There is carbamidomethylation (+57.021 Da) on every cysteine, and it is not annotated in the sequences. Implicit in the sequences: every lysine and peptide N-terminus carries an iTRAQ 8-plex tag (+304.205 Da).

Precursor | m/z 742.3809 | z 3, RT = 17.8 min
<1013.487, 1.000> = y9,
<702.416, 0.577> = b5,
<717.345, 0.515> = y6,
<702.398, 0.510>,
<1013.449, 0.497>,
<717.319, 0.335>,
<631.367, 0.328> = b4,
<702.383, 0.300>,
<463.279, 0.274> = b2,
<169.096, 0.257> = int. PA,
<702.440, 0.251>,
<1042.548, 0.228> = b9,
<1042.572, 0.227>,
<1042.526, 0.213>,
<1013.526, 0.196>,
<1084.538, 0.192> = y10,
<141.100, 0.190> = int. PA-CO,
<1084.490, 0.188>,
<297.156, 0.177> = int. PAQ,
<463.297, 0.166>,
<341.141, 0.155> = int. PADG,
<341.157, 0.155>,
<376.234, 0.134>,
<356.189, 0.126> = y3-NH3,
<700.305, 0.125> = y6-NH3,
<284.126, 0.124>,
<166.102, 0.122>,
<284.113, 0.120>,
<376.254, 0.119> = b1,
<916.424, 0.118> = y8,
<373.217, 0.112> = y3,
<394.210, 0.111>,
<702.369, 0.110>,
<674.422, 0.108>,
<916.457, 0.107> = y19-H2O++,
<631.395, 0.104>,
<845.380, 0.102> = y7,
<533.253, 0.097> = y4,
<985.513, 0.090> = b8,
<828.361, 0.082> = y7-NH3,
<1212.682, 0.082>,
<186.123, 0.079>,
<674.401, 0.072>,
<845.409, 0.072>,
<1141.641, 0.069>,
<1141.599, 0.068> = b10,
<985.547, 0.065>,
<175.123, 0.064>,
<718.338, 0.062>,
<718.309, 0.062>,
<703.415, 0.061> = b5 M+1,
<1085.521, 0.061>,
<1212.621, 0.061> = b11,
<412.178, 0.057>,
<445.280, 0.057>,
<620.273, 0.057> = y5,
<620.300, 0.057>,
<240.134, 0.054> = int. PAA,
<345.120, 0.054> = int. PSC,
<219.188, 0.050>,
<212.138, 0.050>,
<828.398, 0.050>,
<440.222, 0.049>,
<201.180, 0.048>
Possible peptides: {"ASPAAPADGVAPAQPSCPTR": "secure"}
Formula: C87[13C]7H153N28[15N]O31S; Precursor error: -0.2 ppm; Intensity explained: 51%; Cleavages seen: 14 of 19; From protein: Calmodulin regulated spectrin associated protein family member 3 (CAMSAP3, A0ABI8ACZ9); Taxon: Felis catus; Measured neutral mass: 2224.121 Da

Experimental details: The biological source of the sample is Felis catus. Sample details: time: 7 days post-infection. The proteins had been digested by trypsin. Instrument for these spectra: TripleTOF 5600.